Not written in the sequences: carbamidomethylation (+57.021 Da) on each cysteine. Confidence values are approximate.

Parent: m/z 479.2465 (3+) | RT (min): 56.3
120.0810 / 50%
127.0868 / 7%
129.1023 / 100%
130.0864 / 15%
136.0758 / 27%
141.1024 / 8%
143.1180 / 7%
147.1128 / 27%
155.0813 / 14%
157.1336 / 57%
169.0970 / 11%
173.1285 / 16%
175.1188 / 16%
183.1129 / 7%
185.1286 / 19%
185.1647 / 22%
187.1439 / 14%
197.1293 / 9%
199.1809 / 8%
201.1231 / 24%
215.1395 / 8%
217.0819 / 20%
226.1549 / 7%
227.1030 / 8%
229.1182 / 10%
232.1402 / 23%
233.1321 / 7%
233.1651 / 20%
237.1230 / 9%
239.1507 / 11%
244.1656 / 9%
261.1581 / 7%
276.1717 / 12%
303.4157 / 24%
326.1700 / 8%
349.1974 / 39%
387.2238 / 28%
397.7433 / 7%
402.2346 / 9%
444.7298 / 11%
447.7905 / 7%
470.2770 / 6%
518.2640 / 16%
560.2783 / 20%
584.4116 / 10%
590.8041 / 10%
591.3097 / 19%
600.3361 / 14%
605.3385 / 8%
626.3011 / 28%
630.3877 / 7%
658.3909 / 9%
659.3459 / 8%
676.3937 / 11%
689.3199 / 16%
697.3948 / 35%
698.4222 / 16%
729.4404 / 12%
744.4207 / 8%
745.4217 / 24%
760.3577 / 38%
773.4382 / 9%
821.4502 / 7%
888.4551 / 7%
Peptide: ALSEFKAEGGVDGR
Certainty: 99%
PTMs: none
Calculated mass: 1434.7103 Da
Share of listed intensity explained: 29%
Cleavages seen: 8 of 13
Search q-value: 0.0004
From protein: Alanine--glyoxylate aminotransferase (phnW, A0A2B4SV60)
Organism: Stylophora pistillata
Observed mass: 1434.718 Da
Order not shown by the fragments: A1-L2, S3-E4, G9-D12
Peak annotations:
- 157.13: a2
- 120.08: immonium F
- 760.36: y8
- 626.30: y12++
- 232.14: y2
- 560.28: y6
- 185.13: b2
- 518.26: y10++
- 175.12: y1
- 689.32: y7
- 444.73: y9++
- 244.17: a3
- 659.35: b6-NH3
- 888.46: y9

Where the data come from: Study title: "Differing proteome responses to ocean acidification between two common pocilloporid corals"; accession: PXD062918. The biological material was derived from Stylophora pistillata. Proteins were cut into peptides with trypsin. Fragmentation | HCD.